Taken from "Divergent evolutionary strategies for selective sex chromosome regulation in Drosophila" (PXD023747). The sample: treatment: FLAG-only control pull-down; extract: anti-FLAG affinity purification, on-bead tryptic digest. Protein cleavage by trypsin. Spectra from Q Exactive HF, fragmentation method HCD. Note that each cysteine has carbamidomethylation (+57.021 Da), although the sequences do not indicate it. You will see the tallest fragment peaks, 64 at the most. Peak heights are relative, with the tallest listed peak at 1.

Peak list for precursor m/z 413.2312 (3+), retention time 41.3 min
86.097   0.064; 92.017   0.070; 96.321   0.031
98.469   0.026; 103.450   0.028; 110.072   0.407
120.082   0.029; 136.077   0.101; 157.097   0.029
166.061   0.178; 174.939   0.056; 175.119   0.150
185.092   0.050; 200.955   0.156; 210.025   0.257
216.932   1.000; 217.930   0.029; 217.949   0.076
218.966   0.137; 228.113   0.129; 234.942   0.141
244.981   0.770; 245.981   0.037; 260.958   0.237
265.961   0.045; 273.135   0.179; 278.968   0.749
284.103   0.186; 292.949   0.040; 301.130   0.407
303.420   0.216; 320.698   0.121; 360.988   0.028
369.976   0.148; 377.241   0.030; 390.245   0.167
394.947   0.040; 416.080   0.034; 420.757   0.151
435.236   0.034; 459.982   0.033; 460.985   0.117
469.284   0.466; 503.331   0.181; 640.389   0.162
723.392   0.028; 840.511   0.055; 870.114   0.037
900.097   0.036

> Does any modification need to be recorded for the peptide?
No reportable modification.

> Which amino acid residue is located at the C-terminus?
Arginine, written R.

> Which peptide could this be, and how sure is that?
YHPSLHLSKR (prob. 99%)

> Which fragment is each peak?
y8^2+ = 469.28 | immonium H = 110.07 | b2 = 301.13 | y4 = 503.33 | a2 = 273.14 | y3 = 390.25 | y5 = 640.39 | y7^2+ = 420.76 | y1 = 175.12 | y5^2+ = 320.70 | immonium Y = 136.08 | immonium L/I = 86.10 | y7 = 840.51 | HPSL internal = 435.24 | y6^2+ = 377.24

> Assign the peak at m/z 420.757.
m/z 420.757 corresponds to y7^2+, i.e. the last 7 residues (SLHLSKR), charge 2+.